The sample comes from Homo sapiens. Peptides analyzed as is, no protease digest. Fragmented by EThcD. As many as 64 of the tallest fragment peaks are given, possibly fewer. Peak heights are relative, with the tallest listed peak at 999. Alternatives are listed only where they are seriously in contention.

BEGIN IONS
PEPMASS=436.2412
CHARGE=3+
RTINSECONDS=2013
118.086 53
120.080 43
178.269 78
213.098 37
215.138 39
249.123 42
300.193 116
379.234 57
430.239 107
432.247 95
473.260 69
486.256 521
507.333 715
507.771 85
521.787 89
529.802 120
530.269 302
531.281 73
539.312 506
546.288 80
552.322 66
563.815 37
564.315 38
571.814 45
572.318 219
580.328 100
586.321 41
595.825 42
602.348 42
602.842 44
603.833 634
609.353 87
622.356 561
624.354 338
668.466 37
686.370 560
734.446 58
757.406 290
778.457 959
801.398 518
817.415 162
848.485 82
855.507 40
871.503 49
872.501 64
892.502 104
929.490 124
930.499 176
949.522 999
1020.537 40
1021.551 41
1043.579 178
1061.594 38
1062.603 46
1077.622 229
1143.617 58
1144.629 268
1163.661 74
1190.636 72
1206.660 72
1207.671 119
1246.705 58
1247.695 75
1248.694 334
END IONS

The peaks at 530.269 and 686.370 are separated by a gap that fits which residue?
The spacing of 156.101 matches arginine (R), whose residue mass is 156.101.

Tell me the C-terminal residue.
V = valine.

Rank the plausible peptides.
  FTIKDRNGKEV: confident

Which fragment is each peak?
118.086 = y(1), 120.080 = imm(F), 215.138 = int. TI, 249.123 = b(2), 379.234 = c(3), 430.239 = precursor-H2O+++, 432.247 = y(4), 473.260 = y(8)++, 507.333 = c(4), 521.787 = z(9)++, 529.802 = y(9)++, 530.269 = z(5), 531.281 = z(5)+H, 539.312 = c(9)++, 546.288 = y(5), 571.814 = y(10)-NH3++, 572.318 = z(10)++, 580.328 = y(10)++, 586.321 = b(10)-H2O++, 603.833 = c(10)++, 622.356 = c(5), 686.370 = z(6), 778.457 = c(6), 801.398 = z(7), 817.415 = y(7), 892.502 = c(7), 929.490 = z(8), 930.499 = z(8)+H, 949.522 = c(8), 1043.579 = z(9)+H, 1077.622 = c(9), 1143.617 = z(10), 1144.629 = z(10)+H, 1206.660 = c(10)

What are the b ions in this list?
b2.

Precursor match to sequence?
The error is -1.8 ppm, given a calculated m/z of 436.2420.